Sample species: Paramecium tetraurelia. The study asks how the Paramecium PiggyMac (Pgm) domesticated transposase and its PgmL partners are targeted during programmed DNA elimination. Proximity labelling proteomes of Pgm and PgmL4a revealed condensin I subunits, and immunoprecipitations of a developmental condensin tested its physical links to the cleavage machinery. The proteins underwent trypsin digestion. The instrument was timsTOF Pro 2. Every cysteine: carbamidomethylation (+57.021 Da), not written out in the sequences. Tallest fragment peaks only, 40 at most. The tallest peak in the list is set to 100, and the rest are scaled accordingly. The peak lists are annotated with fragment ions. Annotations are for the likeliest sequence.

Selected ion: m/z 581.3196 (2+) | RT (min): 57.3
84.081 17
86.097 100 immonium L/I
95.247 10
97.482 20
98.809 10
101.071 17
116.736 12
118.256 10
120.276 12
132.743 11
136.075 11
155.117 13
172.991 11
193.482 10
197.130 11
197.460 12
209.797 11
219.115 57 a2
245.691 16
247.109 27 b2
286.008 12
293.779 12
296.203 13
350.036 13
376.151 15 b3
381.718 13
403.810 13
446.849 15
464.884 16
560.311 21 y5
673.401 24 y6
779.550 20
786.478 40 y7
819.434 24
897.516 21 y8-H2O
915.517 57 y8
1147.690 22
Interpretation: M(ox)VELLNLTGR
Chance of being right: 0.90
Also possible: -
Elemental formula: C49H88N14O16S
Calculated mass: 1160.6223 Da
Precursor error: +2.0 ppm
Neutral mass: 1160.625 Da
Residues whose order the peaks leave open: M1-V2, N6-R10